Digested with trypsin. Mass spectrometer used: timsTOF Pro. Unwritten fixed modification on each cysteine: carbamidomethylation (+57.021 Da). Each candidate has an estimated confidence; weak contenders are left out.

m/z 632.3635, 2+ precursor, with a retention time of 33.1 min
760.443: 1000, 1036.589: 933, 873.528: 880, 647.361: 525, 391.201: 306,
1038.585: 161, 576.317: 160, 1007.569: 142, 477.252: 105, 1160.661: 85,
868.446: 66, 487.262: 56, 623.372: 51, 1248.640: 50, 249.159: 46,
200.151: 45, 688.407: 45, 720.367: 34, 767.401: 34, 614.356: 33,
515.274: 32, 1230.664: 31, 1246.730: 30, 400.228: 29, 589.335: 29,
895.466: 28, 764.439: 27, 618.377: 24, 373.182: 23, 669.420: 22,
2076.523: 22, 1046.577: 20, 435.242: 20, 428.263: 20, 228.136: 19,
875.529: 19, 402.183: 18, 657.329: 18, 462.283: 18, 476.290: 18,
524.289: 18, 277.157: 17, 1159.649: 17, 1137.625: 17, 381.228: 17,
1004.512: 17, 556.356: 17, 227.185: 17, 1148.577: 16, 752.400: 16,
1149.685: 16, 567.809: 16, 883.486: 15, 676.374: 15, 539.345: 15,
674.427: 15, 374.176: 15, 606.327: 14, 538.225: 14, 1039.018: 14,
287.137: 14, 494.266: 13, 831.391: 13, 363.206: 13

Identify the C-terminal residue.
Lysine (K).

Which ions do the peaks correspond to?
ion	m/z
y7	760.443
y9	1036.589
y8	873.528
y6	647.361
b3	391.201
y5	576.317
y4	477.252
b4-NH3	487.262
int. LY-CO	249.159
b6	688.407
b2	228.136
int. LY	277.157
y10	1149.685
b3-NH3	374.176
a3	363.206

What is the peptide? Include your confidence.
NLYIIAVCGIK - 99%

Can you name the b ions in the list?
b2, b3 and b6.